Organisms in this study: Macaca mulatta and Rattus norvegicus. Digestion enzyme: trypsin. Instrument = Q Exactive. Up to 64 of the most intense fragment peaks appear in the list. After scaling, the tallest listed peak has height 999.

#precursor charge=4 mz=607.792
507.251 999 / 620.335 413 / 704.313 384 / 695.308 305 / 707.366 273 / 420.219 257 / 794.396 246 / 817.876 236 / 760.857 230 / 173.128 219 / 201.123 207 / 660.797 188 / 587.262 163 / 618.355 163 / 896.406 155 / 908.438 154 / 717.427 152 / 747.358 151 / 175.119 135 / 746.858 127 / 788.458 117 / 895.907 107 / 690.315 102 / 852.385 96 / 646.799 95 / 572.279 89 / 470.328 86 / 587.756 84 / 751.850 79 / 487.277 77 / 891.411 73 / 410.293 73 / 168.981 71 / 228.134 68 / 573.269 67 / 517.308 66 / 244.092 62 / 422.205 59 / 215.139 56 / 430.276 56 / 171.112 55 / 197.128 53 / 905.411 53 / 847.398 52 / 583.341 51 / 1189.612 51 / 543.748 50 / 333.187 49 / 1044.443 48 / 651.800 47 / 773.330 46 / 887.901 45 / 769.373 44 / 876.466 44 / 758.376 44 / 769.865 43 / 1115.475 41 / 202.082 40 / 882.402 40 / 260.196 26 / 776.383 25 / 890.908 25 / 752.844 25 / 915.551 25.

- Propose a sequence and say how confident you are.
  1) RGVSGDRDENSFSLNSSLSSSAR (0.99)

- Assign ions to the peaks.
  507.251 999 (y5+) / 620.335 413 (y6+) / 704.313 384 (b13++) / 695.308 305 (b13-H2O++) / 707.366 273 (y7+) / 420.219 257 (y4+) / 794.396 246 (y8+) / 817.876 236 (b15++) / 760.857 230 (b14++) / 173.128 219 (internal SL-CO) / 201.123 207 (internal SL) / 660.797 188 (b12++) / 587.262 163 (b11++) / 618.355 163 (?) / 896.406 155 (b17-H2O++ isotope) / 908.438 154 (y9+) / 717.427 152 (?) / 747.358 151 (?) / 175.119 135 (y1+) / 746.858 127 (?) / 788.458 117 (?) / 895.907 107 (b17-H2O++) / 690.315 102 (?) / 852.385 96 (b16-H2O++) / 646.799 95 (?) / 572.279 89 (b6+) / 470.328 86 (?) / 587.756 84 (?) / 751.850 79 (b14-H2O++) / 487.277 77 (?) / 891.411 73 (y9-NH3+) / 410.293 73 (?) / 168.981 71 (?) / 228.134 68 (internal LN) / 573.269 67 (?) / 517.308 66 (?) / 244.092 62 (internal EN) / 422.205 59 (b8++) / 215.139 56 (?) / 430.276 56 (?) / 171.112 55 (?) / 197.128 53 (?) / 905.411 53 (?) / 847.398 52 (?) / 583.341 51 (?) / 1189.612 51 (?) / 543.748 50 (b10++) / 333.187 49 (y3+) / 1044.443 48 (?) / 651.800 47 (?) / 773.330 46 (?) / 887.901 45 (?) / 769.373 44 (?) / 876.466 44 (?) / 758.376 44 (?) / 769.865 43 (?) / 1115.475 41 (?) / 202.082 40 (internal NS) / 882.402 40 (?) / 260.196 26 (?) / 776.383 25 (y8-H2O+) / 890.908 25 (?) / 752.844 25 (?) / 915.551 25 (?).